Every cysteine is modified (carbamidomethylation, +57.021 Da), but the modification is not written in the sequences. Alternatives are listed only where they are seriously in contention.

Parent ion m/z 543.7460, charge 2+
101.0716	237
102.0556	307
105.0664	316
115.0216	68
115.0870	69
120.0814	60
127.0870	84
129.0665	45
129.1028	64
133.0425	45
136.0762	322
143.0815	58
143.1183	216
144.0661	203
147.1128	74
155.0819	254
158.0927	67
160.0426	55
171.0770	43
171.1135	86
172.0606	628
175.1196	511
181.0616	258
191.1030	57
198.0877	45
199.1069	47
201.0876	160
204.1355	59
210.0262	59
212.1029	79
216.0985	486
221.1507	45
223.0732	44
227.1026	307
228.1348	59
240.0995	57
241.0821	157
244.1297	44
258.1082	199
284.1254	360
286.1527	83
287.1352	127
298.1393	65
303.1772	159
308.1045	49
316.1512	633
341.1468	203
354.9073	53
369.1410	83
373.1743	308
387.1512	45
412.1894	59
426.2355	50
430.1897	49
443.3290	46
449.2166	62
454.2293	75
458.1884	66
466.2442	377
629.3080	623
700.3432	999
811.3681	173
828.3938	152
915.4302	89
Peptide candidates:
* [+42.0106]-ESQAYYQR (99%)
Modified residues: acetylation on the N-terminus
Molecular formula: C47H67N13O17
Calculated monoisotopic mass: 1085.4778 Da
Error: -0.3 ppm
Share of listed intensity explained: 55%
Bonds covered: 7 of 7
Source protein: Major prion protein (PRNP, P04156)
Location: 221-228
Organism: Homo sapiens
Neutral mass: 1085.477 Da
Stretches of unproven order: none
Identified fragments:
  700.34 y5
  172.06 b1
  629.31 y4
  175.12 y1
  216.10 SQ internal
  466.24 y3
  136.08 imm. Y
  102.06 imm. E
  101.07 imm. Q
  144.07 a1
  811.37 y6-NH3
  303.18 y2
  241.08 b2-H2O
  828.39 y6
  287.14 SQA internal
  915.43 y7
  369.14 b3-H2O
  286.15 y2-NH3
  158.09 y1-NH3
  458.19 b4
  449.22 y3-NH3
  198.09 SQ-H2O internal
  387.15 b3

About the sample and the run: The sample comes from Homo sapiens. Conditions of this sample: run type: fraction series; material: post-mortem brain tissue; clinical group: dementia; fraction: ERLIC fraction 08. Protein cleavage by trypsin. Peptide fragmentation: HCD.